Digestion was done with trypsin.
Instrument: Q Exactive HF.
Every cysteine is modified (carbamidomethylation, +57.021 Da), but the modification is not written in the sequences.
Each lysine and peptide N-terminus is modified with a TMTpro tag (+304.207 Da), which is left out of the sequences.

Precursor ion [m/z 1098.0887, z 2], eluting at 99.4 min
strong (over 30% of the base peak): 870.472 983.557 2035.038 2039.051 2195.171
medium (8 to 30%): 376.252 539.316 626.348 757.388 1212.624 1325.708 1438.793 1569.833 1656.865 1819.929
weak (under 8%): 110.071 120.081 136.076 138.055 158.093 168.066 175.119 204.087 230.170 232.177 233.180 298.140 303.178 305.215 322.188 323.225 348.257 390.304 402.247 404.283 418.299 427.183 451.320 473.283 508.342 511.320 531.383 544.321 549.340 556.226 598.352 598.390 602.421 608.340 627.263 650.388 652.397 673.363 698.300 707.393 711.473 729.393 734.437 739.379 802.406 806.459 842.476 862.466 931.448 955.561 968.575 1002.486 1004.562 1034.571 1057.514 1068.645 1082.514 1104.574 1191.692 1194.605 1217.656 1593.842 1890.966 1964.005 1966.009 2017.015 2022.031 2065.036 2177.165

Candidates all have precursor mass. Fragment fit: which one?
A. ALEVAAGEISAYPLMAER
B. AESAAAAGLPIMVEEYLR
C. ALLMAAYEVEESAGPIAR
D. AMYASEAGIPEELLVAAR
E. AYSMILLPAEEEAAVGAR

Choice E (AYSMILLPAEEEAAVGAR). The b and y ion matches total 3 for A, 3 for B, 4 for C, 3 for D and 21 for E.

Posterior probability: 99%
Peak assignments:
m/z 175.119: y1
m/z 303.178: y3
m/z 402.247: y4
m/z 473.283: y5
m/z 544.321: y6
m/z 673.363: y7
m/z 802.406: y8
m/z 931.448: y9
m/z 1002.486: y10
m/z 1212.624: y12
m/z 1325.708: y13
m/z 1438.793: y14
m/z 1569.833: y15
m/z 1656.865: y16
m/z 1819.929: y17
m/z 376.252: b1
m/z 539.316: b2
m/z 626.348: b3
m/z 757.388: b4
m/z 870.472: b5
m/z 983.557: b6
m/z 158.093: y1-17
m/z 1082.514: y11-17
m/z 1194.605: y12-18
m/z 608.340: b3-18
m/z 739.379: b4-18
m/z 348.257: a1
m/z 511.320: a2
m/z 598.352: a3
m/z 729.393: a4
m/z 842.476: a5
m/z 955.561: a6
m/z 2195.171: parent
m/z 298.140: PAE internal
m/z 427.183: PAEE internal
m/z 556.226: PAEEE internal
m/z 627.263: PAEEEA internal
m/z 136.076: Imm-Y
m/z 305.215: whole tag